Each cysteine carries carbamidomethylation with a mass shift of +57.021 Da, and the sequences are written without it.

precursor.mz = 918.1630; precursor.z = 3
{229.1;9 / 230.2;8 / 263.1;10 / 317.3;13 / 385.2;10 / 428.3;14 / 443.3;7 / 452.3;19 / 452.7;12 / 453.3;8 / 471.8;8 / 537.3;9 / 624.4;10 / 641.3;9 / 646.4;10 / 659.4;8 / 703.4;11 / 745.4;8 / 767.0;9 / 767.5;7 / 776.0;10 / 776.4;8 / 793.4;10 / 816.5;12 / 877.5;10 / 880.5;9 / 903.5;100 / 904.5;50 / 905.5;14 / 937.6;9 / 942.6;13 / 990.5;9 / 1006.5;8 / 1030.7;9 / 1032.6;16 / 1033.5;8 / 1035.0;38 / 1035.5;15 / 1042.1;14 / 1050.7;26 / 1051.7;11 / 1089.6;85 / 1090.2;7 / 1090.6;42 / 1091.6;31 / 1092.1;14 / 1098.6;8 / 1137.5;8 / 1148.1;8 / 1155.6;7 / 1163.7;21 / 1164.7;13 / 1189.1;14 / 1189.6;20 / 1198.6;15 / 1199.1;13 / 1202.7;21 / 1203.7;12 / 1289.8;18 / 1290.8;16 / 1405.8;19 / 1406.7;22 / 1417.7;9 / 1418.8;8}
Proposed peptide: AKVEPGQAVGIITAQSIGEPGTQMTLR, probability 0.90
Modified residues: none
Monoisotopic mass: 2751.4589 Da
Protein match: Multifunctional fusion protein (rpo1C, A9A460)
Position in protein: 933-959
Taxon: Nitrosopumilus maritimus
Observed mass: 2751.467 Da
Matched peaks:
{229.1;9 [?] / 230.2;8 [?] / 263.1;10 [b5^2] / 317.3;13 [?] / 385.2;10 [?] / 428.3;14 [b4] / 443.3;7 [y8-H2O^2] / 452.3;19 [y8^2] / 452.7;12 [?] / 453.3;8 [?] / 471.8;8 [?] / 537.3;9 [?] / 624.4;10 [?] / 641.3;9 [?] / 646.4;10 [?] / 659.4;8 [b14-H2O^2] / 703.4;11 [?] / 745.4;8 [?] / 767.0;9 [b16-H2O^2] / 767.5;7 [?] / 776.0;10 [b16^2] / 776.4;8 [?] / 793.4;10 [?] / 816.5;12 [?] / 877.5;10 [?] / 880.5;9 [b9] / 903.5;100 [y8] / 904.5;50 [y8 M+1] / 905.5;14 [?] / 937.6;9 [b10] / 942.6;13 [?] / 990.5;9 [?] / 1006.5;8 [?] / 1030.7;9 [?] / 1032.6;16 [y9] / 1033.5;8 [y9 M+1] / 1035.0;38 [?] / 1035.5;15 [?] / 1042.1;14 [?] / 1050.7;26 [b11] / 1051.7;11 [b11 M+1] / 1089.6;85 [y10] / 1090.2;7 [?] / 1090.6;42 [?] / 1091.6;31 [?] / 1092.1;14 [?] / 1098.6;8 [?] / 1137.5;8 [?] / 1148.1;8 [?] / 1155.6;7 [?] / 1163.7;21 [b12] / 1164.7;13 [b12 M+1] / 1189.1;14 [?] / 1189.6;20 [?] / 1198.6;15 [?] / 1199.1;13 [?] / 1202.7;21 [y11] / 1203.7;12 [y11 M+1] / 1289.8;18 [y12] / 1290.8;16 [y12 M+1] / 1405.8;19 [?] / 1406.7;22 [?] / 1417.7;9 [y13] / 1418.8;8 [y13 M+1]}

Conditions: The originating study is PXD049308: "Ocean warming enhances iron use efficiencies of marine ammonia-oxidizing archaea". Biological source: Nitrosopumilus maritimus SCM1. Sample conditions: strain: SCM1; material: whole cells; medium: trace metal clean medium with 1 mM ammonia. Proteins were subjected to digestion with trypsin. MS/MS acquired on Orbitrap Fusion. MS2 resolution: low (0.5 m/z tolerance).